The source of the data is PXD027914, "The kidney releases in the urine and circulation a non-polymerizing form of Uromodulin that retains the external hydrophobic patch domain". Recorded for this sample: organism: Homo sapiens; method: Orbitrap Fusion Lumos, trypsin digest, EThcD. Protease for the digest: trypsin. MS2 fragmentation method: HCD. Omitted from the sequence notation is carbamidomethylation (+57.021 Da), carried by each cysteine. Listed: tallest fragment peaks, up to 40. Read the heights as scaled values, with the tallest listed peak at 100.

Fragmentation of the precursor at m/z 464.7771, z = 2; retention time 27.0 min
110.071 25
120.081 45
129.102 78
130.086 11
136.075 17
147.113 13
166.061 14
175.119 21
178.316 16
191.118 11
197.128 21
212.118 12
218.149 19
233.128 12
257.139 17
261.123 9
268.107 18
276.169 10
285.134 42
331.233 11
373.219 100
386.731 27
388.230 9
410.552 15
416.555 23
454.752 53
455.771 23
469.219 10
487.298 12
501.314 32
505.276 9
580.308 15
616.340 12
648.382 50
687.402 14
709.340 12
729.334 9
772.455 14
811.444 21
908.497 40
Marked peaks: 129.102 -> y1-H2O+, 455.771 -> p-H2O++, 580.308 -> b5-H2O+, 687.402 -> y6+, 147.113 -> y1+, 130.086 -> y1-NH3+, 331.233 -> y3+
Suggested sequence: QIQVEALK (0.90)
Chemical formula: C41H73N11O13
Mass error: +0.8 ppm
Matched intensity: 18%
Order taken from the database: Q1-I2, Q3-E5, A6-L7
Probably co-isolated: FHTTPYFKPTR (3+, m/z 465.58): 175.119 -> y1+, 276.169 -> y2+, 285.134 -> b2+, 373.219 -> y3+, 501.314 -> y4+, 648.382 -> y5+, 811.444 -> y6+, 908.497 -> y7+